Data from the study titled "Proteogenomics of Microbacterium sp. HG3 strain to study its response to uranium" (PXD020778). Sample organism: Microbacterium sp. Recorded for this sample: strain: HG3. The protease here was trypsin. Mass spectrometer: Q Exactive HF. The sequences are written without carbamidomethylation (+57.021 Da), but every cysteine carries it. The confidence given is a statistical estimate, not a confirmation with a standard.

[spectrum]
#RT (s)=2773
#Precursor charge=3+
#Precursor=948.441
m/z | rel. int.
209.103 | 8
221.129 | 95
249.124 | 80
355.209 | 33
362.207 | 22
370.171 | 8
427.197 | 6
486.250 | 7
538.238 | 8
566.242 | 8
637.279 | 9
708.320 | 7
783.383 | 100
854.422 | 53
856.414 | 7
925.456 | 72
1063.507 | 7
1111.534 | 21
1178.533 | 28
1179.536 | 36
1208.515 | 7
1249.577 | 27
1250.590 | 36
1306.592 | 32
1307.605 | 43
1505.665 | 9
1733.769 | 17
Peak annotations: int(HA) (209.103), a2+ (221.129), b2+ (249.124), y3+ (355.209), b3+ (362.207), int(GPTN) (370.171), int(PTNN) (427.197), y4+ (486.250), int(PAEMH) (566.242), int(PAEMHA) (637.279), y7+ (783.383), y8+ (854.422), y9+ (925.456), b9+ (1063.507), y10+ (1111.534), b10+ (1178.533), b22++ (1179.536), b11+ (1249.577), b11+ 13C (1250.590), b12+ (1306.592), b12+ 13C (1307.605)
First choice: TFIASEREEDAGPTNNWAAPAEMHAK, highly likely
Modifications: none | Calculated monoisotopic mass: 2842.2981 Da | Neutral mass: 2842.301 Da | Order taken from the database: T1-F2, A4-E9, P13-N16, P20-E22, H24-K26